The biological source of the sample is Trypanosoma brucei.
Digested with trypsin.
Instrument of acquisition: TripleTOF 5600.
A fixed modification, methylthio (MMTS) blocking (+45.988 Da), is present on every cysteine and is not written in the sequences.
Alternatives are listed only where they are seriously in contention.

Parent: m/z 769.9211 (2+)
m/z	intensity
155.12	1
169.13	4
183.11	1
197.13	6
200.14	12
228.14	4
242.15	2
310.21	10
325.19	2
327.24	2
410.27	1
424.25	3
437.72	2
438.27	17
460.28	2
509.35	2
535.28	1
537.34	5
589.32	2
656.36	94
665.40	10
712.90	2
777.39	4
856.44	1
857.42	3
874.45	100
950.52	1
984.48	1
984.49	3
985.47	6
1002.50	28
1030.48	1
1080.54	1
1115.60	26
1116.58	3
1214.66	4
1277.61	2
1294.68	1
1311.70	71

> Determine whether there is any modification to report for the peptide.
No, none.

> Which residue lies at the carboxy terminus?
Arginine (R)

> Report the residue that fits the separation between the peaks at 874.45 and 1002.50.
Here the gap is 128.05, a match for glutamine (Q) with its residue mass of 128.06.

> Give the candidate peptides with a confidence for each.
NIPVLQPGMETALR (99%)

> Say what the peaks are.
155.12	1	n/a
169.13	4	internal PV-CO
183.11	1	n/a
197.13	6	internal PV
200.14	12	a(2)
228.14	4	b(2)
242.15	2	internal LQ
310.21	10	internal IPV
325.19	2	b(3)
327.24	2	n/a
410.27	1	n/a
424.25	3	b(4)
437.72	2	y(8)++
438.27	17	internal PVLQ
460.28	2	y(4)
509.35	2	a(5)
535.28	1	n/a
537.34	5	b(5)
589.32	2	y(5)
656.36	94	y(12)++
665.40	10	b(6)
712.90	2	y(13)++
777.39	4	y(7)
856.44	1	y(8)-H2O
857.42	3	y(8)-NH3
874.45	100	y(8)
950.52	1	b(9)
984.48	1	n/a
984.49	3	y(9)-H2O
985.47	6	y(9)-NH3
1002.50	28	y(9)
1030.48	1	n/a
1080.54	1	n/a
1115.60	26	y(10)
1116.58	3	y(10) 13C
1214.66	4	y(11)
1277.61	2	n/a
1294.68	1	y(12)-NH3
1311.70	71	y(12)

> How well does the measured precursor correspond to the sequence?
Theory gives m/z 769.9216; the error is then -0.7 ppm.

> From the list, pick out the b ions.
b2, b3, b4, b5, b6 and b9.

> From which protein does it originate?
Uncharacterized protein (Tb07.27E10.590, Q57ZG0), residues 213 to 226.